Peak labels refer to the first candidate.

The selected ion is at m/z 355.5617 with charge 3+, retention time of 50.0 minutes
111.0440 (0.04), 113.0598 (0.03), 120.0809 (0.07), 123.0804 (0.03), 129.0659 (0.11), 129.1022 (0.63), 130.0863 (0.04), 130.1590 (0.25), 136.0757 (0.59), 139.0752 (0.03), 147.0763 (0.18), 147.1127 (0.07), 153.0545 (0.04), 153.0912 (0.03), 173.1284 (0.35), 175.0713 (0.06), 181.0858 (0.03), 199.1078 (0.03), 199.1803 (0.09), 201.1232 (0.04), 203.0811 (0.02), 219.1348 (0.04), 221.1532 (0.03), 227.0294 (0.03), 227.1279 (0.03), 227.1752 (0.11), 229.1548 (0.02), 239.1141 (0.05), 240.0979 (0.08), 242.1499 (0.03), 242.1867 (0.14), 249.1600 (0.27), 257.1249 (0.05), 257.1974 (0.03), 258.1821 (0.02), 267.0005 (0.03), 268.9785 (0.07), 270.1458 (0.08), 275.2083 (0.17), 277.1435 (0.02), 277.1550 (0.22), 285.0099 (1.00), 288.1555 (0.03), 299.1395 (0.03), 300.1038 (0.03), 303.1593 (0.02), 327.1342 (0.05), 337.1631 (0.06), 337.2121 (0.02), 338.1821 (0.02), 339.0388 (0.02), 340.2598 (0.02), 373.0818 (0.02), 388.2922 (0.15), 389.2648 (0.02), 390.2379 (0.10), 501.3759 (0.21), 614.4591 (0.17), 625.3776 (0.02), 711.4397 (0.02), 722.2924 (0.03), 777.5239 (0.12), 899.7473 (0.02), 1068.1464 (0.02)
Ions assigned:
  147.1127 y1 +K
  275.2083 y2 +K
  388.2922 y3 +L
  501.3759 y4 +I
  614.4591 y5 +I
  777.5239 y6 +Y
  389.2648 y6++
  175.0713 b2 +SS
  288.1555 b3 +L
  129.1022 y1-H2O
  130.0863 y1-NH3
  257.1974 y2-H2O
  258.1821 y2-NH3
  270.1458 b3-H2O
  147.0763 a2
  340.2598 int. IIL
  390.2379 int. LYI
  136.0757 imm. Y
Leading candidate: SSLYIILKK (confidence 0.99)
Modifications: none
Theoretical neutral mass: 1063.6641 Da
Mass error: -0.8 ppm
Intensity explained: 41%
Backbone bonds with an ion: 7 of 8
Neutral mass: 1063.663 Da
Order not shown by the fragments: none

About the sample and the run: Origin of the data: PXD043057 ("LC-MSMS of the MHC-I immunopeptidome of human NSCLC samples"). Sample source (organism): Homo sapiens. Experimental condition: material: lung tumor tissue; clinical group: non-small cell lung carcinoma; extract: MHC class I immunoprecipitation (W6/32), eluted peptides. Data were acquired on peptides that had not been treated with a protease. What were the spectra measured on? orbitrap.